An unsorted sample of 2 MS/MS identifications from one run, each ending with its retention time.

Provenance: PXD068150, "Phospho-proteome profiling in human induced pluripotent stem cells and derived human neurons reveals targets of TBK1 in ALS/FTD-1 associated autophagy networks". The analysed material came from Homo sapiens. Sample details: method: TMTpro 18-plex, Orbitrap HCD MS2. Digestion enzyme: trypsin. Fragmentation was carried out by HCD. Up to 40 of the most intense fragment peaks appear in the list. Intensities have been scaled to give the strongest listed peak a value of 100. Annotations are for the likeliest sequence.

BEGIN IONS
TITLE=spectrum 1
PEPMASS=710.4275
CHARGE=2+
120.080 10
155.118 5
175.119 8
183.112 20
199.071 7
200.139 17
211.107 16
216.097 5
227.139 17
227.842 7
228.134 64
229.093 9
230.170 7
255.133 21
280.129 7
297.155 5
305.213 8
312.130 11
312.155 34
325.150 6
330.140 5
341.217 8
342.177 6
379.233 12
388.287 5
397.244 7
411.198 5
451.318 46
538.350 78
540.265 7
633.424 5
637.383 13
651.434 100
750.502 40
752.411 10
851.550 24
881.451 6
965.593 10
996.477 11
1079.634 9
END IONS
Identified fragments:
| m/z | ion |
|---|---|
| 451.318 | y1 +K[TMTpro] |
| 538.350 | y2 +S |
| 651.434 | y3 +L |
| 750.502 | y4 +V |
| 851.550 | y5 +T |
| 965.593 | y6 +N |
| 1079.634 | y7 +N |
| 228.134 | b2 +LN |
| 341.217 | b3 +L |
| 633.424 | y3-H2O |
| 211.107 | b2-NH3 |
| 200.139 | a2 |
| 216.097 | internal-NT |
| 229.093 | internal-NN |
| 312.130 | internal-NNT-H2O |
| 330.140 | internal-NNT |
| 342.177 | internal-NLN |
| 305.213 | cleaved tag |
Suggested sequence: LNLNNTVLSK[TMTpro]
Confidence: very strong
Could also be: nothing close
tR = 138.9 min

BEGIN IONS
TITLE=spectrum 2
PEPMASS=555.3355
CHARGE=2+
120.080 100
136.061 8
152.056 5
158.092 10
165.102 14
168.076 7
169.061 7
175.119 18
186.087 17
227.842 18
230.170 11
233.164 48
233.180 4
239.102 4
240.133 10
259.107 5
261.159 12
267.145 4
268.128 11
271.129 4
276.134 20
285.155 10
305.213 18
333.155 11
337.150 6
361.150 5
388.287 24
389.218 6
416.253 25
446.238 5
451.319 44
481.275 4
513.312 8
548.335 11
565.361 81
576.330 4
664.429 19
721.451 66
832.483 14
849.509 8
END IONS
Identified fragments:
| m/z | ion |
|---|---|
| 451.319 | y1 +K[TMTpro] |
| 565.361 | y2 +N |
| 664.429 | y3 +V |
| 721.451 | y4 +G |
| 849.509 | y5 +Q |
| 261.159 | b2 +LF |
| 389.218 | b3 +Q |
| 446.238 | b4 +G |
| 548.335 | y2-NH3 |
| 832.483 | y5-NH3 |
| 233.164 | a2 |
| 158.092 | internal-QG-CO |
| 186.087 | internal-QG |
| 276.134 | internal-FQ |
| 285.155 | internal-QGV |
| 333.155 | internal-FQG |
| 120.080 | immonium F |
| 305.213 | cleaved tag |
Suggested sequence: LFQGVNK[TMTpro]
Confidence: very strong
Could also be: nothing close
tR = 111.8 min